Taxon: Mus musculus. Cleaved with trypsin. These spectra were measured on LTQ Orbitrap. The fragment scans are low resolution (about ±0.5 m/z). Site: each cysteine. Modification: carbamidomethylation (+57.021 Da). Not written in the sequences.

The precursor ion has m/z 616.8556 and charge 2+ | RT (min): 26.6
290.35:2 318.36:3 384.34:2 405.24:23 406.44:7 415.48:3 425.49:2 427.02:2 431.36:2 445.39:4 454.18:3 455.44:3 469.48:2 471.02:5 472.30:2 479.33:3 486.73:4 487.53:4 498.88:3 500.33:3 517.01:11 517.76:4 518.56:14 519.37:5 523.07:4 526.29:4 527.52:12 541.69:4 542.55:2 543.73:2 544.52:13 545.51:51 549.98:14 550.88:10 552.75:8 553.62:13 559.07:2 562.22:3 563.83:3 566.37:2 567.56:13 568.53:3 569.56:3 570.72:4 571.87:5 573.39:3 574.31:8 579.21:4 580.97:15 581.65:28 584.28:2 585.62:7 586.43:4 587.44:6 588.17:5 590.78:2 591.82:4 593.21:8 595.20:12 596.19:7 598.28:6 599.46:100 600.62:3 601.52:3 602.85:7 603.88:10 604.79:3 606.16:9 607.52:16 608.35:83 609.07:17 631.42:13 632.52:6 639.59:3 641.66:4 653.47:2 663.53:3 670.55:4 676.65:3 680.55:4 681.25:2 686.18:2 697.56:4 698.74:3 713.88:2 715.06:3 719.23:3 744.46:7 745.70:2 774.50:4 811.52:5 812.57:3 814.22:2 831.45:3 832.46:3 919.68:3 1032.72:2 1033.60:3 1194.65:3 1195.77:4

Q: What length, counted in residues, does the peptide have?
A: 11 residues long.

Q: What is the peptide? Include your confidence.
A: VTNSSIIISHR[+6.0201] (high)

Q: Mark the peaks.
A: 318.36 y2, 405.24 y3, 472.30 b5-NH3, 500.33 y4-H2O, 517.01 y9^2+, 518.56 y4, 519.37 y4 M+1, 567.56 y10^2+, 584.28 b6-H2O, 608.35 prec-H2O^2+, 631.42 y5, 632.52 y5 M+1, 744.46 y6, 811.52 b8-NH3, 812.57 b8-NH3 M+1, 831.45 y7

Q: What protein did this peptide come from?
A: F-box only protein 6 (Fbxo6, Q9QZN4), residues 241 to 251.